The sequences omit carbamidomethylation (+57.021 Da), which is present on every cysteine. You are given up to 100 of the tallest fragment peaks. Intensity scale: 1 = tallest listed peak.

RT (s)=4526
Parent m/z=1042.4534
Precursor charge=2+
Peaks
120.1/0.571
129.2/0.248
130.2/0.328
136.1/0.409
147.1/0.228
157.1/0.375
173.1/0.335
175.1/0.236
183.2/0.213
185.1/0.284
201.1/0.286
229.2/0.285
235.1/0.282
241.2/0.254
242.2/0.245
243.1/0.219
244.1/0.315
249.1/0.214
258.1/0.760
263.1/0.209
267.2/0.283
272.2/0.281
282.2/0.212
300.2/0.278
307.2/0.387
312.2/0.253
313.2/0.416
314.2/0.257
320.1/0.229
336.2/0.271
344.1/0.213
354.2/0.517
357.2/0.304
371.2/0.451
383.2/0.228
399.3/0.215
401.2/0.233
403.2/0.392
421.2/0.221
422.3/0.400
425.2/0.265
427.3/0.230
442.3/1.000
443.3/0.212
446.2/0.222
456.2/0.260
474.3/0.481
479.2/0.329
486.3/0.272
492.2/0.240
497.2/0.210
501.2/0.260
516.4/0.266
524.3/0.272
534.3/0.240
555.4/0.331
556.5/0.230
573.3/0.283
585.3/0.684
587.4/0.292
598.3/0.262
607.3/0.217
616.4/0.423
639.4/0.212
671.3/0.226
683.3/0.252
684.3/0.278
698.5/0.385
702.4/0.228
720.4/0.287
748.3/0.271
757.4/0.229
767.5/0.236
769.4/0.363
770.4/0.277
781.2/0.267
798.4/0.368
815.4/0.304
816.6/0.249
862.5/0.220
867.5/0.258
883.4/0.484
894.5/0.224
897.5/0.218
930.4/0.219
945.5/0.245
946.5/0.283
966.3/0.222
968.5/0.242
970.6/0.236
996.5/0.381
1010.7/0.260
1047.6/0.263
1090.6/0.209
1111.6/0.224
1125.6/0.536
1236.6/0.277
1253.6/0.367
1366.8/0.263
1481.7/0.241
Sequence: AIQEIDQFYNFVDM(ox)SM(ox)T [almost certain]
Mass error: +0.4 ppm; Backbone bonds with an ion: 11 of 16; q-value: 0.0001; Measured neutral mass: 2082.892 Da; Residues the ladder does not order: A1-I2, D6-Q7, Y9-N10, F11-V12, M16-T17
Assignments:
136.1: immonium Y
157.1: a2
185.1: b2
249.1: y2-H2O
267.2: y2
313.2: b3
336.2: y3-H2O
354.2: y3
425.2: b4-NH3
442.3: b4
443.3: b4 13C
501.2: y4
555.4: b5
616.4: y5
798.4: b7
862.5: y7
945.5: b8
1090.6: b9-H2O

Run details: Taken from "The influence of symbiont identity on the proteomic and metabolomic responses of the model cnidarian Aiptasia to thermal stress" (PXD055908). The sample was obtained from Exaiptasia diaphana. Sample conditions: material: host tissue fraction (symbionts removed). Digest: trypsin. Spectra from Orbitrap Fusion Lumos, fragmentation method HCD. Fragment tolerance: 0.5 m/z.